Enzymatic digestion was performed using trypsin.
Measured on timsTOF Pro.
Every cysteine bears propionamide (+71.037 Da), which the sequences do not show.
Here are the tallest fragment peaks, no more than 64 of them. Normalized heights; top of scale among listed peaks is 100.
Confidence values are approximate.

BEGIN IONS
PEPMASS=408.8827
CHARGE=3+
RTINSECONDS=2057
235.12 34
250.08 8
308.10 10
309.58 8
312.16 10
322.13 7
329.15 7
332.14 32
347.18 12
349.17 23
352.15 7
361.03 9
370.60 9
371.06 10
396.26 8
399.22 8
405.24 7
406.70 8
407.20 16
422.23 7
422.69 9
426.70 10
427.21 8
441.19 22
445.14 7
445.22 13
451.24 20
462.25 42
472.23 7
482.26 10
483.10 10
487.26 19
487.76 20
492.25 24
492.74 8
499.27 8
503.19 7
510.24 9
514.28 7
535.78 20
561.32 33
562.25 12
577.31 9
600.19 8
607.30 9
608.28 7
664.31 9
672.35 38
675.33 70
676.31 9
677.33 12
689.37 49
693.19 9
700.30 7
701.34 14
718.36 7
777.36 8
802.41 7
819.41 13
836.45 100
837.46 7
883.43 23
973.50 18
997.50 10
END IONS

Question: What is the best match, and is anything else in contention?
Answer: GPPHFQVICR
Estimated probability: 99%

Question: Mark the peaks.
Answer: 235.12 is int. PH, 332.14 is y2-NH3, 349.17 is y2, 445.22 is y3-NH3, 462.25 is y3, 487.26 is y7²⁺, 487.76 is y7²⁺ 13C, 535.78 is y8²⁺, 561.32 is y4, 607.30 is int. PPHFQ, 664.31 is b6, 672.35 is y5-NH3, 689.37 is y5, 819.41 is y6-NH3, 836.45 is y6, 973.50 is y7

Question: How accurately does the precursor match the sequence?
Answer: Theory gives m/z 408.8817; the error is then +2.4 ppm.

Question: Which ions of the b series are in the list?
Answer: b6.